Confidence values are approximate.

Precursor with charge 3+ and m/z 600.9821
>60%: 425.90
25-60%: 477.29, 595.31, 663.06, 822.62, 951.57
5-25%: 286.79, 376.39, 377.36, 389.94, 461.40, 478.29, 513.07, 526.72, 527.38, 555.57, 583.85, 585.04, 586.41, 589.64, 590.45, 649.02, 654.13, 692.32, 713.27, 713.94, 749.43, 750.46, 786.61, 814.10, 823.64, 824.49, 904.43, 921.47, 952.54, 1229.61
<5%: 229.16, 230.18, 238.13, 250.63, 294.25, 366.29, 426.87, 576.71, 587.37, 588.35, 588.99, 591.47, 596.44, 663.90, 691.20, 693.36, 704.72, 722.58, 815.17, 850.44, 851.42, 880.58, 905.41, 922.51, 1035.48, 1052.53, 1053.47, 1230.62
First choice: [TMT6plex]-ARDYDAMGSQTK[TMT6plex]
Match confidence: almost certain, 99%
Modified residues: a TMT 6/10/11-plex tag on the N-terminus and a TMT 6/10/11-plex tag on K12 | Formula: C70[13C]8H127N19[15N]2O25S | Bond coverage: 8 of 11 | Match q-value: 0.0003 | Species: Homo sapiens | Neutral mass: 1799.924 Da
Assigned peaks: 229.16 -> b2(2+), 286.79 -> b3(2+), 376.39 -> y1, 377.36 -> y1 13C, 425.90 -> b5(2+), 461.40 -> b6(2+), 477.29 -> y2, 478.29 -> y2 13C, 526.72 -> b7(2+), 555.57 -> b8(2+), 588.35 -> y3-17, 589.64 -> b9-18(2+), 595.31 -> prec-18(3+), 663.06 -> b10(2+), 692.32 -> y4, 693.36 -> y4 13C, 713.27 -> b11(2+), 749.43 -> y5, 750.46 -> y5 13C, 850.44 -> b5, 880.58 -> y6, 921.47 -> b6, 922.51 -> b6 13C, 951.57 -> y7, 952.54 -> y7 13C, 1052.53 -> b7, 1229.61 -> y9, 1230.62 -> y9 13C

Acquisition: The analysed material came from Homo sapiens. Sample details: fraction: 18. Digestion protease: trypsin. Setup: Orbitrap Fusion Lumos, CID. Fragments were measured at unit resolution, so match them within 0.5 m/z.